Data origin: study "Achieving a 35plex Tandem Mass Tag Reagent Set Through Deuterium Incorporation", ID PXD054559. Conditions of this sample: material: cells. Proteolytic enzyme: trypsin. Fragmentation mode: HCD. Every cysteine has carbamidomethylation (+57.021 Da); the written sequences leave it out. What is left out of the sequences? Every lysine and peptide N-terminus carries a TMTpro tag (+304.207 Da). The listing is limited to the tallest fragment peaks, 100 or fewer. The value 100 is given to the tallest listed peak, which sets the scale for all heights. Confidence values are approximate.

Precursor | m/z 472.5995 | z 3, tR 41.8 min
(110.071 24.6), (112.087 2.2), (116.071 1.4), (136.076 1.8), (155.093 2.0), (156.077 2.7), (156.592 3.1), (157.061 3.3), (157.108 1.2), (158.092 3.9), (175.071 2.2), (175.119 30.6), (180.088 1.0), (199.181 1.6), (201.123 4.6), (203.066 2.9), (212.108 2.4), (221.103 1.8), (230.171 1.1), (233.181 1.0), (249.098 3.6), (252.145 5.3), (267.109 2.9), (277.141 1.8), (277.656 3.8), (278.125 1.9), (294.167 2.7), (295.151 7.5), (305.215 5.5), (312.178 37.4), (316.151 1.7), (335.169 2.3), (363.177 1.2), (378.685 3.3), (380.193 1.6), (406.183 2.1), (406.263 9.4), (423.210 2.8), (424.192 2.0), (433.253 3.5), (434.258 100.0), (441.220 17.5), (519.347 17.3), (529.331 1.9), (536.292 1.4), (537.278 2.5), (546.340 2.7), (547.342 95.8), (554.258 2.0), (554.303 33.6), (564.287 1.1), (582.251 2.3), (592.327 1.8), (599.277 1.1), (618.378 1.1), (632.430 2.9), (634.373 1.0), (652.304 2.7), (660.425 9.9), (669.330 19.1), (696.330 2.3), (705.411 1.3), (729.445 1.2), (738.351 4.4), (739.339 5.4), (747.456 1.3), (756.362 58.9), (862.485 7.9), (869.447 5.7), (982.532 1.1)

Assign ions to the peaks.
y1 175.119; y2 312.178; y2(2+) 156.592; y3 441.220; y4 554.303; y4(2+) 277.656; y5 669.330; y5(2+) 335.169; y6 756.362; y6(2+) 378.685; y7 869.447; y8 982.532; b1 434.258; b2 547.342; b3 660.425; b4 747.456; b5 862.485; y1-H2O 157.108; y1-NH3 158.092; y2-H2O 294.167; y2-NH3 295.151; y3-H2O 423.210; y3-NH3 424.192; y3-H2O(2+) 212.108; y4-H2O 536.292; y4-NH3 537.278; y5-NH3 652.304; y6-H2O 738.351; y6-NH3 739.339; b2-H2O 529.331; b4-H2O 729.445; a1 406.263; a2 519.347; a3 632.430; SD-CO internal 175.071; IS internal 201.123; SD internal 203.066; EH-H2O internal 249.098; EH internal 267.109; ISD internal 316.151; LEH internal 380.193; imm(H) 110.071; imm(R-NH3) 112.087; whole tag 305.215

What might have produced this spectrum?
ELISDLEHR
Confidence: very strong, 99%

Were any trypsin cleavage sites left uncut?
The peptide contains none.

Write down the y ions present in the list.
y1, y2, y3, y4, y5, y6, y7 and y8.

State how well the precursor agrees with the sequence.
The theoretical m/z is 472.5986, which gives an error of +1.8 ppm.